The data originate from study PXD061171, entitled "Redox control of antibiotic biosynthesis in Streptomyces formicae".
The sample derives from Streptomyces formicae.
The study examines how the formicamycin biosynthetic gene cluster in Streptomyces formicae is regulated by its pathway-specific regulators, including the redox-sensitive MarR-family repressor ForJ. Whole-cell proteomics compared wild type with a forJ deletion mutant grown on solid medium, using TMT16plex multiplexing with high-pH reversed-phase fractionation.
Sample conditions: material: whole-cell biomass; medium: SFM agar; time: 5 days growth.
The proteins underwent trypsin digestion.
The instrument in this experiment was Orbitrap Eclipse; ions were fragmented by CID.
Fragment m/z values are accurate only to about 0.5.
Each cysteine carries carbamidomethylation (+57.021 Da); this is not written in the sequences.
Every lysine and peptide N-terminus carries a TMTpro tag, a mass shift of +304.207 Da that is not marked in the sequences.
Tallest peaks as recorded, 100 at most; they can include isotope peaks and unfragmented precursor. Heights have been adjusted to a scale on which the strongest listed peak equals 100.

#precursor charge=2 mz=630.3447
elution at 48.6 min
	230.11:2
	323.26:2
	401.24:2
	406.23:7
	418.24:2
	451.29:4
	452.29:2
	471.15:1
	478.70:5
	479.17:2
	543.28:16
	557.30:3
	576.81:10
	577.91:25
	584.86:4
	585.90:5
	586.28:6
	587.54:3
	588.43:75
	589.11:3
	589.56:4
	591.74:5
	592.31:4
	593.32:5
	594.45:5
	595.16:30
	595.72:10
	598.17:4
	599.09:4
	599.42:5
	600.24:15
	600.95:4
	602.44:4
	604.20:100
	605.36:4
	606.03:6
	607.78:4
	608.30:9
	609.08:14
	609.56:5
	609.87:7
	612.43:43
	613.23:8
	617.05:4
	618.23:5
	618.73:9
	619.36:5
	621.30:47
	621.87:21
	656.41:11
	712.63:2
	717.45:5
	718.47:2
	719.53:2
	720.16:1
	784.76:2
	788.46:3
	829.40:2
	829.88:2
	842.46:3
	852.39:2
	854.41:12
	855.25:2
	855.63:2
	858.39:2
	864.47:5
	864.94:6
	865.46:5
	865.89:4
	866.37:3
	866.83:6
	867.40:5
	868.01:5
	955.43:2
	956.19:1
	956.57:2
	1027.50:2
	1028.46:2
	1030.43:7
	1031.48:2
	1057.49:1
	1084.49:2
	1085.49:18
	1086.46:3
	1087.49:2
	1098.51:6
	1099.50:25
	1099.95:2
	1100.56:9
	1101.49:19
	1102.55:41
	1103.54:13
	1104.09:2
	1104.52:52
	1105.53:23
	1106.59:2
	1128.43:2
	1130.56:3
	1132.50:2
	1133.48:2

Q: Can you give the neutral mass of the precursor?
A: Neutral mass = 2 × (m/z − 1.00728) = 1258.675 Da.

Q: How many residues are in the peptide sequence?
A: It has 7 residues.

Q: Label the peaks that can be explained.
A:
- 418.24: y3
- 604.20: y4
- 854.41: y6
- 406.23: b1
- 543.28: b2
- 656.41: b3
- 842.46: b4
- 1085.49: b6
- 586.28: y4-H2O
- 621.30: precursor-H2O^2
- 605.36: y4 iso1
- 855.25: y6 iso1
- 1086.46: b6 iso1

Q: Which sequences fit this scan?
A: THLWNER, 99%